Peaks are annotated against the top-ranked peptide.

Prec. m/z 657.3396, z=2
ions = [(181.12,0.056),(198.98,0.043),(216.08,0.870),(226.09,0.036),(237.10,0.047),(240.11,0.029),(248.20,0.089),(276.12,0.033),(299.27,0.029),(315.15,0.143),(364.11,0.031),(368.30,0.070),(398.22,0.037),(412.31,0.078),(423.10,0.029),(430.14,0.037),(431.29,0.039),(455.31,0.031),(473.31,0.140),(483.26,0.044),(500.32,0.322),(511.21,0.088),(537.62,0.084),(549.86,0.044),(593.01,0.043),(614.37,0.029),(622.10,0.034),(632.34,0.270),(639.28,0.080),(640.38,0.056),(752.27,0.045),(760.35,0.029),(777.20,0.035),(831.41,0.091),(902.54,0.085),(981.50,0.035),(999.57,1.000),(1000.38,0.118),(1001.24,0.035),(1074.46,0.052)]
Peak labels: y10+ (999.57), b2+ (216.08), y10++ (500.32), y6+ (632.34), b3+ (315.15), y10+ 13C (1000.38), y8+ (831.41), y2+ (248.20), y9+ (902.54), b4+ (412.31), b5+ (483.26), y11++ (549.86), b2-NH3+ (198.98), y10-H2O+ (981.50), a5+ (455.31), y7+ (760.35), y6-H2O+ (614.37)
Sequence: SQVPAAQPATDTK
Confidence: 99%
Next best: none
Chemical formula: C55H92N16O21
Precursor error: +1.8 ppm
Taxon: Mus musculus

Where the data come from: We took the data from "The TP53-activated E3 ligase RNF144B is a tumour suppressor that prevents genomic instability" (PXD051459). The sample was taken from Mus musculus. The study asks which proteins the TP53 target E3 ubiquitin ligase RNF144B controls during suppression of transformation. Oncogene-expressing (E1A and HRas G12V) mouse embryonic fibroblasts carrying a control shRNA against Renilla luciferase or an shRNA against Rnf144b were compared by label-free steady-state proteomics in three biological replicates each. Recorded for this sample: material: oncogene-expressing (E1A, HRas G12V) mouse embryonic fibroblasts; genotype: Rnf144b knockdown (shRNA); medium: DMEM with 10% FBS. Protein cleavage by trypsin. Fragment spectra were generated by HCD and measured on Orbitrap Eclipse. Expect fragment mass errors of up to 0.5 m/z.